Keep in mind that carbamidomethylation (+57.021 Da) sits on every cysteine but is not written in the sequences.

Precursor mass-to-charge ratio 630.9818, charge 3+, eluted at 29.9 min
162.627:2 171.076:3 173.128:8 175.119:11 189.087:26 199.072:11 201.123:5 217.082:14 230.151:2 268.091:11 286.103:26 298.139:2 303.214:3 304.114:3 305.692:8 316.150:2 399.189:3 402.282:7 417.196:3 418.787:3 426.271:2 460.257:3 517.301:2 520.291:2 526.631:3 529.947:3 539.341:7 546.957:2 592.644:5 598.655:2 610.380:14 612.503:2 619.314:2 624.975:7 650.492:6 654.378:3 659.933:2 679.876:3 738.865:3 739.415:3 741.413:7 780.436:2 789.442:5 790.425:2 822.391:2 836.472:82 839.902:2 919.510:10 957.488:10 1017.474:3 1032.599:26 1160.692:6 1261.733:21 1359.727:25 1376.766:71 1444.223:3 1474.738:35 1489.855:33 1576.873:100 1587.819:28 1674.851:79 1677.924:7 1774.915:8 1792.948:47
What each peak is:
173.128  SL-CO internal
175.119  y1
189.087  a2
199.072  b2-H2O
201.123  SL internal
217.082  b2
230.151  TK internal
286.103  b3-H2O
298.139  PEA internal
303.214  y2
304.114  b3
305.692  y5++
316.150  SLD internal
399.189  b4-H2O
402.282  y3
417.196  b4
460.257  y8-H3PO4++
529.947  y13+++
539.341  y4
610.380  y5
624.975  parent-H2O+++
739.415  y6
836.472  y7
919.510  y8-H3PO4
957.488  b9-H3PO4
1017.474  y8
1032.599  y9-H3PO4
1160.692  y10-H3PO4
1261.733  y11-H3PO4
1359.727  y11
1376.766  y12-H3PO4
1474.738  y12
1489.855  y13-H3PO4
1576.873  y14-H3PO4
1587.819  y13
1674.851  y14
1677.924  y15-H3PO4
Call: DTSLDTKLT(+79.97)PEAHVKR, 0.99
Modifications: phosphorylation on T9
Theoretical neutral mass: 1889.9248 Da
Precursor mass error: -0.7 ppm
Explained intensity: 84%
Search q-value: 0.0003
Measured neutral mass: 1889.924 Da

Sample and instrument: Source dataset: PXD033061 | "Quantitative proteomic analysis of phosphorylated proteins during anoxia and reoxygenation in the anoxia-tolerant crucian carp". The sample derives from Carassius carassius. Sample conditions: material: brain; extract: phosphopeptides (TiO2 enrichment). Digest: trypsin. Spectrometer: Q Exactive.